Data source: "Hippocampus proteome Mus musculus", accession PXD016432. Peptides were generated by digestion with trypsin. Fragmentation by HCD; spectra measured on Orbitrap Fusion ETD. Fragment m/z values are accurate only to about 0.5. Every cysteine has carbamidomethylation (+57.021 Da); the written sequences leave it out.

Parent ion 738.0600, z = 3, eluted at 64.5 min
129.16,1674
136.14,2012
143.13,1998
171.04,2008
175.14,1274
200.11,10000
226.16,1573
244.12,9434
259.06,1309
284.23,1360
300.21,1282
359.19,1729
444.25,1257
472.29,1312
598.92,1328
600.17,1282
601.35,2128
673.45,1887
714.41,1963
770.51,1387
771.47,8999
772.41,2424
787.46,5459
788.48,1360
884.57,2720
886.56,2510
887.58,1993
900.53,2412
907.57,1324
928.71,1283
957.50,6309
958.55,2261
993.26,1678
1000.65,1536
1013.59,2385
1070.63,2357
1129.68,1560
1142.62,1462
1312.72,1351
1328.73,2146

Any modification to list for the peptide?
Yes. On the peptide: carbamylation on the N-terminus.

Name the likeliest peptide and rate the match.
(carb)-RPFTQNLGLEELGIELDPK - fairly confident

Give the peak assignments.
129.16 [y1-H2O], 200.11 [b1], 226.16 [y2-H2O], 244.12 [y2], 359.19 [y3], 444.25 [b3], 472.29 [y4], 600.17 [b10²⁺], 601.35 [y5], 673.45 [b5], 714.41 [y6], 770.51 [y14²⁺], 771.47 [y7], 772.41 [y7 13C], 787.46 [b6], 788.48 [b6 13C], 884.57 [y8], 900.53 [b7], 957.50 [b8], 1013.59 [y9], 1070.63 [b9], 1142.62 [y10], 1312.72 [y12], 1328.73 [b11]